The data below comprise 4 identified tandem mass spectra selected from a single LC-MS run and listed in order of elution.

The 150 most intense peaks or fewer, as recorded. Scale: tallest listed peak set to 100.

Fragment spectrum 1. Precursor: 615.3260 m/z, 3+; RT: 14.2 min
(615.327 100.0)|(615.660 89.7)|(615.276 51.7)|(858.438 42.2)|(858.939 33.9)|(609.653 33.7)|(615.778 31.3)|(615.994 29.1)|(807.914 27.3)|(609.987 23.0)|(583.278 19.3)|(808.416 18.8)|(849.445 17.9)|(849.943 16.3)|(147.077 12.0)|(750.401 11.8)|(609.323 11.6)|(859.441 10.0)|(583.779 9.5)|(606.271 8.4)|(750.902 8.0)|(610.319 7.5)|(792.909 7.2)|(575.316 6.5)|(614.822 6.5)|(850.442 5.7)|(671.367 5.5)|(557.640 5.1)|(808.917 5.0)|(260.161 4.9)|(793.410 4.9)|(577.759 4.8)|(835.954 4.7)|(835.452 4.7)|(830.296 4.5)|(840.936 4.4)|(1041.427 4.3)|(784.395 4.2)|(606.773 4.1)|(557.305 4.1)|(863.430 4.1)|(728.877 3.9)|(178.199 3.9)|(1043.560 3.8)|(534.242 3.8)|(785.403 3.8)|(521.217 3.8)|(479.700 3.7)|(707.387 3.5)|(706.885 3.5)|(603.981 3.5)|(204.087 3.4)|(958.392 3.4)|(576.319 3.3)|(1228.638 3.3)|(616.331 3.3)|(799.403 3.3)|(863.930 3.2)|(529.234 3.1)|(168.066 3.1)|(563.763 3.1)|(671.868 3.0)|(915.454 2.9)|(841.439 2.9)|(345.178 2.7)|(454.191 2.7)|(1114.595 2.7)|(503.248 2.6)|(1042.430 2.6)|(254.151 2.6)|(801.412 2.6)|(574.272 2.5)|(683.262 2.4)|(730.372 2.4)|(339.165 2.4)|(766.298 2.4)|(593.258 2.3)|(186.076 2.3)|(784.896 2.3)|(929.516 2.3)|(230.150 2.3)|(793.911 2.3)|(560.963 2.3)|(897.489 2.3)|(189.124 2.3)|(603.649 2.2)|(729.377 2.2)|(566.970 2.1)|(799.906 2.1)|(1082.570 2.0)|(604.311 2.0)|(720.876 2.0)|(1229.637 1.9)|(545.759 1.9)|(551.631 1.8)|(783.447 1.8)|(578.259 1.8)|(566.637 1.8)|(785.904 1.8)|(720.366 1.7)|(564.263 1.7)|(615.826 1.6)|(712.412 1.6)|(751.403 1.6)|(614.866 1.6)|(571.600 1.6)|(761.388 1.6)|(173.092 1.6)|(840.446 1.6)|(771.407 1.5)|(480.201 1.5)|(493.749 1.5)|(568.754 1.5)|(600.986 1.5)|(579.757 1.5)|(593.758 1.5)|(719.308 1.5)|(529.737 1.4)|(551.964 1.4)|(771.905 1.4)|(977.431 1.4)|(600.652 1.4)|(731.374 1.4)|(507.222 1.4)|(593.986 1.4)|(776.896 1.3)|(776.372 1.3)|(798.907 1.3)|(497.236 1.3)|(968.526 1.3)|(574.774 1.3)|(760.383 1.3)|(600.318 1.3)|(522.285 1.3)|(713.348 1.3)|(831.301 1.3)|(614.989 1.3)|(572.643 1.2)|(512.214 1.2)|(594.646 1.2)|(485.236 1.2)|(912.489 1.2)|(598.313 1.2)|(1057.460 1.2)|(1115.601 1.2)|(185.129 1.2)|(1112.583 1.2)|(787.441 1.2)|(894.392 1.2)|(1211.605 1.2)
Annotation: y1+ +Q at 147.077, y2+ +L at 260.161, y6+ at 787.441, y8+ +AA at 929.516, y9+ +N at 1043.560, y9++ at 522.285, y10+ +A at 1114.595, y11+ +N at 1228.638, y13++ +AL at 706.885, y14++ +S at 750.401, y15++ +D at 807.914, y16++ +T at 858.438, b2+ +KT at 230.150, b3+ +D at 345.178, b3++ at 173.092, b5+ +SA at 503.248, b7+ +LN at 730.372, b8+ +A at 801.412, b9+ +N at 915.454, b10++ +A at 493.749, b13++ +ARK at 671.367, b14++ +D at 728.877, b15++ +Q at 792.909, b16++ +L at 849.445, y8-NH3+ at 912.489, y11-NH3+ at 1211.605, y15-H2O++ at 798.907, y15-NH3++ at 799.403, b5-H2O+ at 485.236, b7-NH3+ at 713.348, b14-NH3++ at 720.366, b16-H2O++ at 840.446, b16-NH3++ at 840.936, p-H2O+++ at 609.323, p-NH3+++ at 609.653, p+++ at 615.327, int(AL) at 185.129, p-NH3+++ isotope at 609.987, p-NH3+++ 2nd isotope at 610.319, p+++ isotope at 615.660, p+++ 2nd isotope at 615.994, p+++ 3rd isotope at 616.331, b13++ isotope at 671.868, y13++ isotope at 707.387, b14++ isotope at 729.377, b7+ isotope at 731.374, y14++ isotope at 750.902, y14++ 2nd isotope at 751.403, b15++ isotope at 793.410, b15++ 2nd isotope at 793.911, y15-NH3++ isotope at 799.906, y15++ isotope at 808.416, y15++ 2nd isotope at 808.917, b16-NH3++ isotope at 841.439, b16++ isotope at 849.943, b16++ 2nd isotope at 850.442, y16++ isotope at 858.939, y16++ 2nd isotope at 859.441, y10+ isotope at 1115.601, y11+ isotope at 1229.637
Peptide matches:
1. KTDSALNANAARKDQLQ, probability 99%
Monoisotopic mass: 1842.9548 Da | Cleavages seen: 15 of 16 | Taxon: Physcomitrium patens

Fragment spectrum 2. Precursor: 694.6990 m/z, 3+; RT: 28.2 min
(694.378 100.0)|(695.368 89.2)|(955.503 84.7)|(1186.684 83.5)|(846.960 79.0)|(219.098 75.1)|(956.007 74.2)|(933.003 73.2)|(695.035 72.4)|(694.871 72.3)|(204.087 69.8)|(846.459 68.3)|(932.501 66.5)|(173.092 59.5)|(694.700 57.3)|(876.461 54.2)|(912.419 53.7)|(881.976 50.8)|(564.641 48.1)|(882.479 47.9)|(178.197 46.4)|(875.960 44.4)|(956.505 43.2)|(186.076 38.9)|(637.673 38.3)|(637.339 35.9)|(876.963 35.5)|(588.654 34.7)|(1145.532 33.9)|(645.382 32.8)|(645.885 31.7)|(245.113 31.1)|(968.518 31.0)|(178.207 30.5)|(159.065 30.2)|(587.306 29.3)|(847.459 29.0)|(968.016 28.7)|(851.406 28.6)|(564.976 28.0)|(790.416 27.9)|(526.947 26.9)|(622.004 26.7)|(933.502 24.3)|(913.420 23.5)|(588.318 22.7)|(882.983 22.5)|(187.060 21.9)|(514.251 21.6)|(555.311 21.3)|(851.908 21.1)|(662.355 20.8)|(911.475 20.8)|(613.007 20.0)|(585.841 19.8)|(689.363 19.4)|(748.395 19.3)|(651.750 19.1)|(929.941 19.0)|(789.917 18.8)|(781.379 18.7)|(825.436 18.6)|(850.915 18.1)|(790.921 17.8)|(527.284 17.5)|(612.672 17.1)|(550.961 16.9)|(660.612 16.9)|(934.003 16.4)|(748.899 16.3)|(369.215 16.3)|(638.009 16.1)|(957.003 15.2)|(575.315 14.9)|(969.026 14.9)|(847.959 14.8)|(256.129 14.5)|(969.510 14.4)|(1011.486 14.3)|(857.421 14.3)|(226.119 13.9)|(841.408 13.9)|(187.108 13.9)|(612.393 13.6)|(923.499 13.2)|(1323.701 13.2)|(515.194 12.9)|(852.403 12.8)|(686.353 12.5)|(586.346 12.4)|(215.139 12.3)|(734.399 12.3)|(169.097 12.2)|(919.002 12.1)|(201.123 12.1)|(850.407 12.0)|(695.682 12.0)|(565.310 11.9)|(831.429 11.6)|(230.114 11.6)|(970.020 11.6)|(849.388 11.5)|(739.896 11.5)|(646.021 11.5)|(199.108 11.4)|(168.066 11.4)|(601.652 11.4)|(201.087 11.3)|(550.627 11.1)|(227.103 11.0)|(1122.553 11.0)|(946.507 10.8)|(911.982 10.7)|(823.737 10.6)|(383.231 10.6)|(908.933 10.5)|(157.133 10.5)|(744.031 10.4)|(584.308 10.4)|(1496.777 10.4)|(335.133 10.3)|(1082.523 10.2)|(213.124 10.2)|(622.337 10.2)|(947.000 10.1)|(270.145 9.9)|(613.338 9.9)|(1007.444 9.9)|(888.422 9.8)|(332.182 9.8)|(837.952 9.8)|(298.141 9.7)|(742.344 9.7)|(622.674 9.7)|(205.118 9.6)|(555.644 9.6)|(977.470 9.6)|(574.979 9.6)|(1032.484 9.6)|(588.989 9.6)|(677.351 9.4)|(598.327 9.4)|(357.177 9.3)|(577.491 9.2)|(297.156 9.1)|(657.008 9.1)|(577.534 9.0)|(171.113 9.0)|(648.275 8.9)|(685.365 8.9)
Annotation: y2+ +AE at 219.098, y3+ +I at 332.182, y6+ +PSA at 587.306, y11++ at 585.841, y17++ at 955.503, y17+++ at 637.339, b2+ +AT at 173.092, b3+ +P at 270.145, b8+ at 912.419, b9+ +V at 1011.486, b13++ at 748.395, b16++ +PSA at 875.960, b17++ +I at 932.501, b18++ +A at 968.016, y2-H2O+ at 201.087, y17-H2O++ at 946.507, b10-NH3+ at 1122.553, b15-H2O++ at 831.429, b17-H2O++ at 923.499, p+++ at 694.700, int(PSA) at 256.129, int(IPSA) at 369.215, y11++ isotope at 586.346, y17+++ isotope at 637.673, y17+++ 2nd isotope at 638.009, p+++ isotope at 695.035, p+++ 2nd isotope at 695.368, b13++ isotope at 748.899, b16++ isotope at 876.461, b16++ 2nd isotope at 876.963, b8+ isotope at 913.420, b17++ isotope at 933.003, b17++ 2nd isotope at 933.502, b17++ 3rd isotope at 934.003, y17-H2O++ isotope at 947.000, y17++ isotope at 956.007, y17++ 2nd isotope at 956.505, y17++ 3rd isotope at 957.003, b18++ isotope at 968.518, b18++ 2nd isotope at 969.026
Peptide matches:
1. ATPQNREDVKDKIPSAIAE, probability 90%
Monoisotopic mass: 2081.0753 Da | Cleavages seen: 8 of 18 | Taxon: Physcomitrium patens

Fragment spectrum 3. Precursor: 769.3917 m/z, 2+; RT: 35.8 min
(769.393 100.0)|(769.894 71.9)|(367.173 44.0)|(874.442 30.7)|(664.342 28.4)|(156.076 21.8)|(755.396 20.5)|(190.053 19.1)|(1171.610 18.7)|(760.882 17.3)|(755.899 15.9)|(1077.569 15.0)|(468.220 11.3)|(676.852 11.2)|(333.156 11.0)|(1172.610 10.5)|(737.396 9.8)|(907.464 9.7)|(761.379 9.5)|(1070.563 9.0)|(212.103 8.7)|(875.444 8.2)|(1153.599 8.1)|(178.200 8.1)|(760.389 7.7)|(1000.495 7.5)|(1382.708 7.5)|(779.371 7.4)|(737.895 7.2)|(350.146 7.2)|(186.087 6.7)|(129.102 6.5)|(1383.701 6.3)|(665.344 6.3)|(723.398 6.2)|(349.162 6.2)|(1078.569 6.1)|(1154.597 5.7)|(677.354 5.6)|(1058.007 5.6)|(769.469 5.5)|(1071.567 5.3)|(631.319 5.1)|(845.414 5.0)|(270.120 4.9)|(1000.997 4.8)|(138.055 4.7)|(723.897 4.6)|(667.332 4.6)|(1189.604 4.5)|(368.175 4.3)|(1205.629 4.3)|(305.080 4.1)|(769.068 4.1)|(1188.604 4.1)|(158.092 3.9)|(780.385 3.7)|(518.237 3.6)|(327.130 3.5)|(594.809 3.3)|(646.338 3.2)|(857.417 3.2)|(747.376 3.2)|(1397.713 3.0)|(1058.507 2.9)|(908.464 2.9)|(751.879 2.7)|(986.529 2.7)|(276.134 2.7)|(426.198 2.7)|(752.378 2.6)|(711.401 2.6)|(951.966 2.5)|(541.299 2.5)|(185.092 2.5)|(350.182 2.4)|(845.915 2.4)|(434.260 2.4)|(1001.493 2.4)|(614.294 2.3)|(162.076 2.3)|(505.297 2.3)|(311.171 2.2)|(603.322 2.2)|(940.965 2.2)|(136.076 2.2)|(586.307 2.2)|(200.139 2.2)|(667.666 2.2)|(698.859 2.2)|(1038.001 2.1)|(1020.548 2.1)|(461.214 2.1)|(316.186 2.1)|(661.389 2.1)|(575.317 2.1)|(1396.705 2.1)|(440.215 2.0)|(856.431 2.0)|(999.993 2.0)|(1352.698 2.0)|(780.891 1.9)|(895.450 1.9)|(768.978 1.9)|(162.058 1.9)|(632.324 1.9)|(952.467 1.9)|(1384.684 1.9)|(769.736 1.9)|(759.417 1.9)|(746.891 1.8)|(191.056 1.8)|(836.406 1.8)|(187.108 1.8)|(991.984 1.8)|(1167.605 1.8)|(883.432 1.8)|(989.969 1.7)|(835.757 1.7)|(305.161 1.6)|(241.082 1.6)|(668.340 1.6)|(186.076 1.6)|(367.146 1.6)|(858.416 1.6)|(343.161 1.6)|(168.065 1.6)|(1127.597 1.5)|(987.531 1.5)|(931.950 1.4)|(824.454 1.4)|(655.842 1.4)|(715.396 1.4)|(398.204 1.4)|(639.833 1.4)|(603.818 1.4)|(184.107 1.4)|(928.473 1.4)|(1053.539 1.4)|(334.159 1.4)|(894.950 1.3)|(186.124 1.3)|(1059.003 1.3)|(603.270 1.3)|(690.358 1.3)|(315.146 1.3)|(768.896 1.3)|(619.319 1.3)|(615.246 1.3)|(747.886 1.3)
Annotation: y1+ +H at 156.076, y2+ +N at 270.120, y3+ +P at 367.173, y4+ +T at 468.220, y6+ +PV at 664.342, y7+ +D at 779.371, y8+ +K at 907.464, y9+ +L at 1020.548, y10+ +G at 1077.569, y11+ +Q at 1205.629, y11++ at 603.322, y12+ +F at 1352.698, y12++ at 676.852, b2+ +NA at 186.087, b3+ +F at 333.156, b4+ +Q at 461.214, b5+ +G at 518.237, b6+ +L at 631.319, b7+ +K at 759.417, b8+ +D at 874.442, b10+ +PV at 1070.563, b11+ +T at 1171.610, b11++ at 586.307, b13+ +PN at 1382.708, y3-H2O+ at 349.162, y3-NH3+ at 350.146, y6-H2O+ at 646.338, y11-NH3+ at 1188.604, y11-NH3++ at 594.809, b3-H2O+ at 315.146, b6-NH3+ at 614.294, b8-H2O+ at 856.431, b8-NH3+ at 857.417, b10-NH3+ at 1053.539, b11-H2O+ at 1153.599, a2+ at 158.092, a3+ at 305.161, p-H2O++ at 760.389, p-NH3++ at 760.882, p++ at 769.393, int(PN-CO) at 184.107, int(PN) at 212.103, int(FQ) at 276.134, b3+ isotope at 334.159, y3+ isotope at 368.175, b6+ isotope at 632.324, y6+ isotope at 665.344, y12++ isotope at 677.354, p-NH3++ isotope at 761.379, p++ isotope at 769.894, b8-NH3+ isotope at 858.416, b8+ isotope at 875.444, y8+ isotope at 908.464, b10+ isotope at 1071.567, y10+ isotope at 1078.569, b11-H2O+ isotope at 1154.597, b11+ isotope at 1172.610, y11-NH3+ isotope at 1189.604, b13+ isotope at 1383.701
Peptide matches:
1. NAFQGLKDPVTPNH, probability 99%
Monoisotopic mass: 1536.7685 Da | Cleavages seen: 11 of 13 | Taxon: Physcomitrium patens

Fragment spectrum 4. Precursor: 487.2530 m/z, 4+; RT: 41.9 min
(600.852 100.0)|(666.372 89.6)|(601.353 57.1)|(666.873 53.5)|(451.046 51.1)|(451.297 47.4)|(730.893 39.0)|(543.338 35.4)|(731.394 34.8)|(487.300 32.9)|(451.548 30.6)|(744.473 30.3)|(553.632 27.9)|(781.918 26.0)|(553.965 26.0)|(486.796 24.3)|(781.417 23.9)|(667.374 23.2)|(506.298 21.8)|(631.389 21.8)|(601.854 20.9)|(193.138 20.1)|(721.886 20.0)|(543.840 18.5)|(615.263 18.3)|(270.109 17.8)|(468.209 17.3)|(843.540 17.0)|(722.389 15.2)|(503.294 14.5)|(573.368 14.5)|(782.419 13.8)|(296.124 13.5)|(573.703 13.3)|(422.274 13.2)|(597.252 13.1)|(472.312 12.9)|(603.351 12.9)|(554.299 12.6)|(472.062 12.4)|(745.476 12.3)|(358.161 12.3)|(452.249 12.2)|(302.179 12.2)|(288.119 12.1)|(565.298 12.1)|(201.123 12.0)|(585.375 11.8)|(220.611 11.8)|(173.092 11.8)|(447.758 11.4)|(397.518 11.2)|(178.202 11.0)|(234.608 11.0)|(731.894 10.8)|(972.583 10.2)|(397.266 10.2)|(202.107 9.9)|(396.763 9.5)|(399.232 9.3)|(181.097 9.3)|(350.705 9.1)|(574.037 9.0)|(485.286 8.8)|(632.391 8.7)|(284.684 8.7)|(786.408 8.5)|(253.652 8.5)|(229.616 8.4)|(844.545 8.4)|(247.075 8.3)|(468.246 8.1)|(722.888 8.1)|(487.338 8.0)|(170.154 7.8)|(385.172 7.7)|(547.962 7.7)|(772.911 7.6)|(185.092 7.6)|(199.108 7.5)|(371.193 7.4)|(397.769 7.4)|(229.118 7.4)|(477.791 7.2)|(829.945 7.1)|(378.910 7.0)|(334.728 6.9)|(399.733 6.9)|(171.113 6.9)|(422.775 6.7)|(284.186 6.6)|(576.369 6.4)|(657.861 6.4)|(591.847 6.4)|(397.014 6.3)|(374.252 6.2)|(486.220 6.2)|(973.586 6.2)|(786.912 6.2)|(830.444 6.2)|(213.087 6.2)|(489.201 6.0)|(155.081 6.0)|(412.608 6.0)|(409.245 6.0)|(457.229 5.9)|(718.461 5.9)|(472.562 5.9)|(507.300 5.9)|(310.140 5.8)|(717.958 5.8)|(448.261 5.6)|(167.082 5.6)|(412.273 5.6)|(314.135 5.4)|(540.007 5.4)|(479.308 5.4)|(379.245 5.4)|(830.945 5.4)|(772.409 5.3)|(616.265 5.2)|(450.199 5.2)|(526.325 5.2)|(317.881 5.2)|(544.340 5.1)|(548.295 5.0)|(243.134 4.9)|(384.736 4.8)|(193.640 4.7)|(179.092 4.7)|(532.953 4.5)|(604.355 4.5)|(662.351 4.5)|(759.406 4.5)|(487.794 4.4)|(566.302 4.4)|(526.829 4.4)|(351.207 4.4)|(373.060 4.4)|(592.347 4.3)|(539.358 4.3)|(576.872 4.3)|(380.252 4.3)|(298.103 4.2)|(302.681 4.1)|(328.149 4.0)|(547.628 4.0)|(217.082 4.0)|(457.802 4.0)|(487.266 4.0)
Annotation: y3+ +RAK at 374.252, y4+ +E at 503.294, y5+ +K at 631.389, y6+ +I at 744.473, y7+ +V at 843.540, y7++ at 422.274, y8+ +E at 972.583, y9++ +L at 543.338, y10++ +D at 600.852, y11++ +M at 666.372, y12++ +E at 730.893, y13++ +T at 781.417, y14++ +P at 829.945, y14+++ at 553.632, b2+ +AT at 173.092, b3+ +D at 288.119, b4+ +P at 385.172, b6+ +TE at 615.263, y2-NH3+ at 201.123, y4-H2O+ at 485.286, y8-H2O++ at 477.791, y10-H2O++ at 591.847, y11-NH3++ at 657.861, y12-H2O++ at 721.886, y13-H2O++ at 772.409, y13-NH3++ at 772.911, b2-H2O+ at 155.081, b3-H2O+ at 270.109, b5-H2O+ at 468.209, b6-H2O+ at 597.252, int(PT-CO) at 171.113, int(PT-H2O) at 181.097, int(DP-CO) at 185.092, int(PT) at 199.108, int(DP) at 213.087, int(TD) at 217.082, int(DL) at 229.118, int(LE) at 243.134, int(MD) at 247.075, int(TDP-H2O) at 296.124, int(PTE-H2O) at 310.140, int(TDP) at 314.135, int(PTE) at 328.149, int(DLE) at 358.161, int(DLEV) at 457.229, int(EMDL) at 489.201, y7++ isotope at 422.775, y9++ isotope at 543.840, y9++ 2nd isotope at 544.340, y14+++ isotope at 553.965, y14+++ 2nd isotope at 554.299, y10-H2O++ isotope at 592.347, y10++ isotope at 601.353, y10++ 2nd isotope at 601.854, b6+ isotope at 616.265, y5+ isotope at 632.391, y11++ isotope at 666.873, y11++ 2nd isotope at 667.374, y12-H2O++ isotope at 722.389, y12-H2O++ 2nd isotope at 722.888, y12++ isotope at 731.394, y12++ 2nd isotope at 731.894, y6+ isotope at 745.476, y13++ isotope at 781.918, y13++ 2nd isotope at 782.419, y14++ isotope at 830.444, y14++ 2nd isotope at 830.945, y7+ isotope at 844.545, y8+ isotope at 973.586
Peptide matches:
1. ATDPTEMDLEVIKERAK, probability 99%
Monoisotopic mass: 1944.9826 Da | Cleavages seen: 13 of 16 | Taxon: Physcomitrium patens

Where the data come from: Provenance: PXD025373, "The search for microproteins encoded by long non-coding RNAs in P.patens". The sample is from Physcomitrium patens. Endogenous peptide extraction as described previously; LC-MS/MS on a Q Exactive HF. The sample: material: gametophore; extract: endogenous peptides. No protease was added before measurement. Acquired on Q Exactive HF with HCD.